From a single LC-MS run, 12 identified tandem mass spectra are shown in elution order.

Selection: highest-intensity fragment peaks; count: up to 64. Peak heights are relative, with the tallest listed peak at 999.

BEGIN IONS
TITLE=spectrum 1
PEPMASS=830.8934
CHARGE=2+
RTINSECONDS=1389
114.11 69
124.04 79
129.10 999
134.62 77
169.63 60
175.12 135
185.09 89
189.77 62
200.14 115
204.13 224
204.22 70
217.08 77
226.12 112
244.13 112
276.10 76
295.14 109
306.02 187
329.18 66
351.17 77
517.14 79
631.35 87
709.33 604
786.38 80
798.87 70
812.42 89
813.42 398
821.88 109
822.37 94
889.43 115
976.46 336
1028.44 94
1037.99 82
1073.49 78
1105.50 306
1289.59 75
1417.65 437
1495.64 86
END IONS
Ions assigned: 175.12 -> y1 +R; 631.35 -> y6; 889.43 -> y8 +EE; 976.46 -> y9 +S; 1105.50 -> y10 +E; 1417.65 -> y13 +PSQ; 709.33 -> y13^2; 244.13 -> b2 +KD; 226.12 -> b2-H2O; 821.88 -> p-H2O^2; 822.37 -> p-NH3^2; 185.09 -> internal-PS; 217.08 -> internal-ES
ID: KDPSQESEENTAAVR (probable, 90%)
Protein: Na(+)/dicarboxylate cotransporter 3 (SLC13A3, Q8WWT9) | Residues: 170-184 | Organism: Homo sapiens | Measured neutral mass: 1659.772 Da

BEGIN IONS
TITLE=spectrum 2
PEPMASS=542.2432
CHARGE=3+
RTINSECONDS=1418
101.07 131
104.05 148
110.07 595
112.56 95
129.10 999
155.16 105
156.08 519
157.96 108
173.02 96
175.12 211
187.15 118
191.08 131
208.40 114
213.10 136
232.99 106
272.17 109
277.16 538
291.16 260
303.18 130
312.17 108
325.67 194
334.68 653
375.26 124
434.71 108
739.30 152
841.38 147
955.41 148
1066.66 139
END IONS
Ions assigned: 156.08 -> y1 +H; 213.10 -> y2 +G; 739.30 -> y7; 291.16 -> b5^2; 334.68 -> b6^2 +S; 325.67 -> b6-H2O^2; 101.07 -> imm. Q; 104.05 -> imm. M; 110.07 -> imm. H
ID: SRLSHSMSPDAQDGH (probable, 90%)
Protein: Cordon-bleu protein-like 1 (COBLL1, Q53SF7) | Residues: 1114-1128 | Organism: Homo sapiens | Measured neutral mass: 1623.708 Da

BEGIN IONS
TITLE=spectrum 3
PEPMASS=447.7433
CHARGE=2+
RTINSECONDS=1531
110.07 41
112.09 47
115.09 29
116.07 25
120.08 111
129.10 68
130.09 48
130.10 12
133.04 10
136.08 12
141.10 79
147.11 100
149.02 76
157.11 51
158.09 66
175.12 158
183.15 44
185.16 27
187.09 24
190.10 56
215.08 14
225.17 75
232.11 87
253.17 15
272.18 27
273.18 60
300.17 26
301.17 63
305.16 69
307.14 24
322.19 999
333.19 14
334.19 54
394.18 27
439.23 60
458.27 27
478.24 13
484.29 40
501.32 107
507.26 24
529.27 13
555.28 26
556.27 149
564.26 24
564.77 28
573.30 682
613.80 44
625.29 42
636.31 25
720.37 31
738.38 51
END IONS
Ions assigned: 175.12 -> y1 +R; 322.19 -> y2 +F; 625.29 -> y5 +TSD; 738.38 -> y6 +I; 458.27 -> b4; 573.30 -> b5 +D; 720.37 -> b6 +F; 157.11 -> y1-H2O; 158.09 -> y1-NH3; 305.16 -> y2-NH3; 253.17 -> b2-NH3; 555.28 -> b5-H2O; 556.27 -> b5-NH3; 439.23 -> p-NH3^2; 112.09 -> imm. R-NH3; 120.08 -> imm. F
ID: RITSDFR (confident, 99%)
Protein: Integrin beta-1 (ITGB1, P05556) | Residues: 175-181 | Organism: Homo sapiens | Measured neutral mass: 893.472 Da

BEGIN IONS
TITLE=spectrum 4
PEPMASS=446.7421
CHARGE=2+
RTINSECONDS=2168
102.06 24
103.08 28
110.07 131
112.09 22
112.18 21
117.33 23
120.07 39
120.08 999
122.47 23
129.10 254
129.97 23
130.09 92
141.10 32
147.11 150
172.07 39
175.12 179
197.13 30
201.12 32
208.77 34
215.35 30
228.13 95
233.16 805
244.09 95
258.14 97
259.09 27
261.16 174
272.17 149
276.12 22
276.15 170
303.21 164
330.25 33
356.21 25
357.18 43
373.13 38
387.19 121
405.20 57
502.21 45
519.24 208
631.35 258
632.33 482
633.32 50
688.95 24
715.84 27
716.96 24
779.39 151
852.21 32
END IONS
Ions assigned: 147.11 -> y1 +K; 276.15 -> y2 +E; 405.20 -> y3 +E; 519.24 -> y4 +N; 632.33 -> y5 +I; 779.39 -> y6 +F; 261.16 -> b2 +LF; 129.10 -> y1-H2O; 130.09 -> y1-NH3; 258.14 -> y2-H2O; 387.19 -> y3-H2O; 502.21 -> y4-NH3; 233.16 -> a2; 228.13 -> internal-IN; 244.09 -> internal-NE; 259.09 -> internal-EE; 357.18 -> internal-INE; 373.13 -> internal-NEE; 102.06 -> imm. E; 120.08 -> imm. F
ID: LFINEEK (confident, 99%)
Protein: Extracellular calcium-sensing receptor (CASR, P41180) | Residues: 521-527 | Organism: Homo sapiens | Measured neutral mass: 891.470 Da

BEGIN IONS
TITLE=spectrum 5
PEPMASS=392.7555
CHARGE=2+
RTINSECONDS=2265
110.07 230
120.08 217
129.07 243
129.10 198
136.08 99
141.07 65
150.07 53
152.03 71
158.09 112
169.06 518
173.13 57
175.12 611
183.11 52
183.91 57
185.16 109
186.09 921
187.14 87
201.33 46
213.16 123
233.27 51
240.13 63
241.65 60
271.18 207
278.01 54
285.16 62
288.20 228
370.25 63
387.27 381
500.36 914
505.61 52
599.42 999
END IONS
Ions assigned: 175.12 -> y1 +R; 288.20 -> y2 +L; 387.27 -> y3 +V; 500.36 -> y4 +L; 599.42 -> y5 +V; 186.09 -> b2 +GQ; 285.16 -> b3 +V; 271.18 -> y2-NH3; 169.06 -> b2-NH3; 158.09 -> a2; 185.16 -> internal-VL-CO; 213.16 -> internal-VL
ID: GQVLVLR (confident, 99%)
Protein: Diamine oxidase [copper-containing] (AOC1, P19801) | Residues: 447-453 | Organism: Homo sapiens | Measured neutral mass: 783.496 Da

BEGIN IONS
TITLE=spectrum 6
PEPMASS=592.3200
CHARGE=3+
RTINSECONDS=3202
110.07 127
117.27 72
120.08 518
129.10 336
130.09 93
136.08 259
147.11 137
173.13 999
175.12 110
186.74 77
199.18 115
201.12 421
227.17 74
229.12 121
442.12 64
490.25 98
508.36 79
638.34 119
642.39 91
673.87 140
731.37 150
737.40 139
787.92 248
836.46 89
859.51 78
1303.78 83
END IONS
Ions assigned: 147.11 -> y1 +K; 490.25 -> y4 +DLD; 859.51 -> y7 +IKK; 638.34 -> y11^2; 673.87 -> y12^2 +A; 731.37 -> y13^2 +D; 787.92 -> y14^2 +L; 201.12 -> b2 +SL; 129.10 -> y1-H2O; 130.09 -> y1-NH3; 173.13 -> a2; 199.18 -> internal-LL-CO; 227.17 -> internal-LL; 229.12 -> internal-LD
ID: SLLDASEEAIKKDLDK (probable, 90%)
Protein: Vinculin (VCL, P18206) | Residues: 721-736 | Organism: Homo sapiens | Measured neutral mass: 1773.938 Da

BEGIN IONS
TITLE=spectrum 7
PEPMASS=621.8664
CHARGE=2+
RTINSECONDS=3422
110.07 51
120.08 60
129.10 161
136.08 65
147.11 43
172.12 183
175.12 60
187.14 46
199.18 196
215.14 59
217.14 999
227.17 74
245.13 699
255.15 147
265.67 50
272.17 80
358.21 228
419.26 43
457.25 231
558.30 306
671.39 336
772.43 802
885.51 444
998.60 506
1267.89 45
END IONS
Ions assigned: 175.12 -> y1 +R; 272.17 -> y2 +P; 457.25 -> y4 +GQ; 558.30 -> y5 +T; 671.39 -> y6 +L; 772.43 -> y7 +T; 885.51 -> y8 +L; 998.60 -> y9 +L; 245.13 -> b2 +MI; 358.21 -> b3 +L; 255.15 -> y2-NH3; 217.14 -> a2; 187.14 -> internal-LT-CO; 199.18 -> internal-IL-CO; 215.14 -> internal-LT; 227.17 -> internal-IL
ID: MILLTLTGQPR (confident, 99%)
Protein: NADH-ubiquinone oxidoreductase chain 5 (MT-ND5, P03915) | Residues: 426-436 | Organism: Homo sapiens | Measured neutral mass: 1241.718 Da

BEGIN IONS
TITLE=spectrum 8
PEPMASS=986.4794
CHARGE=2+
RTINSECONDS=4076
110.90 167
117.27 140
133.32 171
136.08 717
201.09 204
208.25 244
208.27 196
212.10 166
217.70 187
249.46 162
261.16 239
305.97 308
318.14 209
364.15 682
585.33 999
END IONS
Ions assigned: 261.16 -> y2 +NK; 585.33 -> y5 +PNI; 201.09 -> b2 +AE; 364.15 -> b3 +Y; 212.10 -> internal-PN; 136.08 -> imm. Y
ID: AEYLYTWDTLMPNINK (probable, 90%)
Protein: Ectonucleotide pyrophosphatase/phosphodiesterase family member 3 (ENPP3, O14638) | Residues: 171-186 | Organism: Homo sapiens | Measured neutral mass: 1970.944 Da

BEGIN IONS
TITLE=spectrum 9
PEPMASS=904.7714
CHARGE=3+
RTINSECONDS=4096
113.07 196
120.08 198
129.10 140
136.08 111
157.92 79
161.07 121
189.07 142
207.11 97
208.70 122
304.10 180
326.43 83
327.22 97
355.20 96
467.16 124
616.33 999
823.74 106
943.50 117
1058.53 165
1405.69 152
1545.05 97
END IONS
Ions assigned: 616.33 -> y5; 943.50 -> y8 +DVI; 1058.53 -> y9 +D; 189.07 -> b2 +GM; 304.10 -> b3 +D; 467.16 -> b4 +Y; 129.10 -> y1-H2O; 161.07 -> a2; 355.20 -> internal-PEK; 120.08 -> imm. F; 136.08 -> imm. Y
ID: GMDYLFSQHDLSFLDDVIPEKDK (probable, 90%)
Protein: Electrogenic sodium bicarbonate cotransporter 1 (SLC4A4, Q9Y6R1) | Residues: 989-1011 | Organism: Homo sapiens | Measured neutral mass: 2711.292 Da

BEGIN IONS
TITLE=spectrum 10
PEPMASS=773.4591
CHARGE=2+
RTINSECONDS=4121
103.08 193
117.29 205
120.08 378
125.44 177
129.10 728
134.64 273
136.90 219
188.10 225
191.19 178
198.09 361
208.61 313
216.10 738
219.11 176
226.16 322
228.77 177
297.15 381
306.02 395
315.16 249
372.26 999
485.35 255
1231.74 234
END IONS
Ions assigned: 372.26 -> y3 +PKK; 485.35 -> y4 +L; 1231.74 -> y10; 216.10 -> b2 +NT; 315.16 -> b3 +V; 129.10 -> y1-H2O; 198.09 -> b2-H2O; 297.15 -> b3-H2O; 188.10 -> a2; 226.16 -> internal-PK; 120.08 -> imm. F
ID: NTVFLIEMLLPKK (probable, 90%)
Protein: Diamine oxidase [copper-containing] (AOC1, P19801) | Residues: 67-79 | Organism: Homo sapiens | Measured neutral mass: 1544.904 Da

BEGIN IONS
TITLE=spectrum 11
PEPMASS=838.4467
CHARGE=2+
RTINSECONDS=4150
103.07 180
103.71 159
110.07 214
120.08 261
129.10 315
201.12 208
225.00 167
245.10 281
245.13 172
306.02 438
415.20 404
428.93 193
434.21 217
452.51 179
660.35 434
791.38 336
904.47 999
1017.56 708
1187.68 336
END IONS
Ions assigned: 660.35 -> y6; 791.38 -> y7 +M; 904.47 -> y8 +I; 1017.56 -> y9 +I; 1187.68 -> y11 +GL; 245.13 -> b2 +ML; 201.12 -> internal-IS; 415.20 -> internal-LPM(ox)G
ID: MLPM(ox)GLIIMPGMISR (probable, 85%) or none of these (unlikely, 15%)
Protein: Sodium/mannose cotransporter SLC5A10 (SLC5A10, A0PJK1) | Residues: 309-323 | Organism: Homo sapiens | Measured neutral mass: 1674.879 Da

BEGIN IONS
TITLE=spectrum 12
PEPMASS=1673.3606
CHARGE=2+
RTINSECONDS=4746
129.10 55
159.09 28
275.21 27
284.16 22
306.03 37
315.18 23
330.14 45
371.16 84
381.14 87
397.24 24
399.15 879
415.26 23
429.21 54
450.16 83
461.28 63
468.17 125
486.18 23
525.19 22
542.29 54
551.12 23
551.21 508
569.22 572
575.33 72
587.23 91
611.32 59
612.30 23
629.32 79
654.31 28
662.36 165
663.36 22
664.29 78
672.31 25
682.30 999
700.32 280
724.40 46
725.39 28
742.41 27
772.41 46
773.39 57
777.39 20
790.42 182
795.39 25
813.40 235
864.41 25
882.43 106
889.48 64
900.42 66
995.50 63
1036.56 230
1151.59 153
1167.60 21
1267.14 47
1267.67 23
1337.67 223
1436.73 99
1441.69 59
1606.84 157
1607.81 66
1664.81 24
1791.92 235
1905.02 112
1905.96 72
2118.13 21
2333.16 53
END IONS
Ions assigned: 275.21 -> y2 +KK; 461.28 -> y3 +W; 575.33 -> y4 +N; 662.36 -> y5 +S; 790.42 -> y6 +Q; 889.48 -> y7 +V; 1036.56 -> y8 +F; 1151.59 -> y9 +D; 1337.67 -> y10 +W; 1436.73 -> y11 +V; 1606.84 -> y13 +GL; 1791.92 -> y15 +GQ; 1905.02 -> y16 +I; 2118.13 -> y18 +NV; 2333.16 -> y20 +TN; 1267.14 -> y22^2 +SI; 399.15 -> b4; 486.18 -> b5 +S; 587.23 -> b6 +T; 700.32 -> b7 +I; 813.40 -> b8 +I; 900.42 -> b9 +S; 1441.69 -> b14; 129.10 -> y1-H2O; 772.41 -> y6-H2O; 773.39 -> y6-NH3; 381.14 -> b4-H2O; 468.17 -> b5-H2O; 569.22 -> b6-H2O; 682.30 -> b7-H2O; 795.39 -> b8-H2O; 882.43 -> b9-H2O; 995.50 -> b10-H2O; 371.16 -> a4; 315.18 -> internal-WK; 330.14 -> internal-TNN; 415.26 -> internal-STII; 429.21 -> internal-TNNV; 159.09 -> imm. W
ID: (pyro)-QDATSTIISITNNVIGQGLVWDFVQSNWKK (confident, 99%)
Protein: Aminopeptidase N (ANPEP, P15144) | Residues: 857-886 | Organism: Homo sapiens | Measured neutral mass: 3344.707 Da

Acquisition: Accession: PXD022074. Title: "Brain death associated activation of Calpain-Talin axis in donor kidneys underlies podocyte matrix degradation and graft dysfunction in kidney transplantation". Taxonomy: Homo sapiens. The study asks whether proteolytic degradation of podocyte cytoskeletal proteins in kidneys donated after brain death relates to post-transplant graft dysfunction. Pooled donor kidney biopsies from suboptimal and good outcome groups were separated by SDS-PAGE, and gel lanes were cut into slices for protein topography and migration analysis (PROTOMAP). Each pool was run in two aliquot lanes. Sample conditions: run type: fraction series; material: kidney cortex biopsy, pooled; fraction: gel slice 06. Protease used: trypsin. The spectra were recorded on Q Exactive HF.